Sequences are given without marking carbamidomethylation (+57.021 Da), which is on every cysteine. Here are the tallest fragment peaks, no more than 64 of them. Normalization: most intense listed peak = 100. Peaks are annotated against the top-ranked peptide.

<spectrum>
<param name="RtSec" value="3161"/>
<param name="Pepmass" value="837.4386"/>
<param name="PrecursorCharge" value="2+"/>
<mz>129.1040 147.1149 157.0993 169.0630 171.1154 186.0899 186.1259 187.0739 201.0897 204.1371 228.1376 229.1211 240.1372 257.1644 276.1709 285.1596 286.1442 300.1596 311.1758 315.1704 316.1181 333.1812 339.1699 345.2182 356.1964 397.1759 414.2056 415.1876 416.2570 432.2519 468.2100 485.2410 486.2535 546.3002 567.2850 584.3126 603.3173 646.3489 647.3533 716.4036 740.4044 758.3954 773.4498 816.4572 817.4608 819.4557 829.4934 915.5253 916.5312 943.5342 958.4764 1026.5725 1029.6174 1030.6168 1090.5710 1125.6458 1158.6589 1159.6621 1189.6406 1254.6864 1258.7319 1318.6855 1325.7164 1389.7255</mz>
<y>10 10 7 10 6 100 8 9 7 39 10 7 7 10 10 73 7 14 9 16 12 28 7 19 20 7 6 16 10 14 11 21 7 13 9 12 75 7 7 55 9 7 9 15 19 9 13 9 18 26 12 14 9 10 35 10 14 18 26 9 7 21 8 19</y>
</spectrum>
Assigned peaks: y1 = 147.1149, y2 = 204.1371, y3 = 333.1812, y4 = 432.2519, y5 = 546.3002, y6 = 603.3173, y7 = 716.4036, y8 = 829.4934, y9 = 943.5342, y10 = 1090.5710, y11 = 1189.6406, y12 = 1318.6855, y13 = 1389.7255, b2 = 186.0899, b3 = 285.1596, b4 = 356.1964, b5 = 485.2410, b6 = 584.3126, b9 = 958.4764, y1-H2O = 129.1040, y2-H2O = 186.1259, y3-H2O = 315.1704, y10-CH4SO = 1026.5725, y11-CH4SO = 1125.6458, y12-CH4SO = 1254.6864, y13-CH4SO = 1325.7164, b2-NH3 = 169.0630, b4-NH3 = 339.1699, b6-NH3 = 567.2850, a3 = 257.1644, VA internal = 171.1154, EG internal = 187.0739, AE internal = 201.0897, NI internal = 228.1376, EV internal = 229.1211, VAE internal = 300.1596, NVAE internal = 414.2056
Likeliest peptide: ANVAEVM[Oxidation]NIIGNVEGK
Probability: 0.99
Elemental formula: C70H120N20O25S
Matched intensity: 73%
Bonds covered: 14 of 15
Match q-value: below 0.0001
Neutral mass: 1672.863 Da
Residues whose order the peaks leave open: A1-N2
Another precursor seems to contribute: VGEEVEIVGITEAPTK (2+), giving b2 = 157.0993, b3 = 286.1442, y3 = 345.2182, b4 = 415.1876, y4 = 416.2570, y6 = 646.3489, y8 = 816.4572, y9 = 915.5253

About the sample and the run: The sample: material: bacterial cells; medium: meat simulation medium; time: exponential growth phase. Digestion enzyme: trypsin. Run on Q Exactive HF-X, fragmented with HCD.